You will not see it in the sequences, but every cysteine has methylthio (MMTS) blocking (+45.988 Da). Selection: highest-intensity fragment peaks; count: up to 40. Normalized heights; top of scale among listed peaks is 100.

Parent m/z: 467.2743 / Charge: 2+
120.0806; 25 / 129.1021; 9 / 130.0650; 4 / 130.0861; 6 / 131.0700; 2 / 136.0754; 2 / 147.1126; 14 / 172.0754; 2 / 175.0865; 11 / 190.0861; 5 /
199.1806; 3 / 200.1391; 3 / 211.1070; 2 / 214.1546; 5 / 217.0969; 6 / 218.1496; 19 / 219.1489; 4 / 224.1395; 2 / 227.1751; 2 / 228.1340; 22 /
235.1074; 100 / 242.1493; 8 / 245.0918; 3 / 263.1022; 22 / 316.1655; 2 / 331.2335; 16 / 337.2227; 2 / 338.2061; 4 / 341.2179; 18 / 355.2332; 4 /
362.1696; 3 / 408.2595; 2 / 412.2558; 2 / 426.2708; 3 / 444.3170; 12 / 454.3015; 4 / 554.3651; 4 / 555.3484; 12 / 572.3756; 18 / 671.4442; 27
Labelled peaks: 147.1126: y1+, 218.1496: y2+, 331.2335: y3+, 444.3170: y4+, 572.3756: y5+, 671.4442: y6+, 263.1022: b2+, 362.1696: b3+, 129.1021: y1-H2O+, 130.0861: y1-NH3+, 200.1391: y2-H2O+, 555.3484: y5-NH3+, 245.0918: b2-H2O+, 235.1074: a2+, 199.1806: II-CO internal, 214.1546: QI-CO internal, 227.1751: II internal, 228.1340: VQ internal, 242.1493: QI internal, 341.2179: VQI internal, 355.2332: QII internal, 426.2708: QIIA internal, 454.3015: VQII internal, 120.0806: imm. F
What it could be:
1. DFVQIIAK: 99%
Precursor error: +1.0 ppm
Bond coverage: 6 of 7
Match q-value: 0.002

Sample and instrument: Organism(s): Marchantia polymorpha. The sample was digested using trypsin. Which instrument and fragmentation? Orbitrap Exploris 480 and HCD.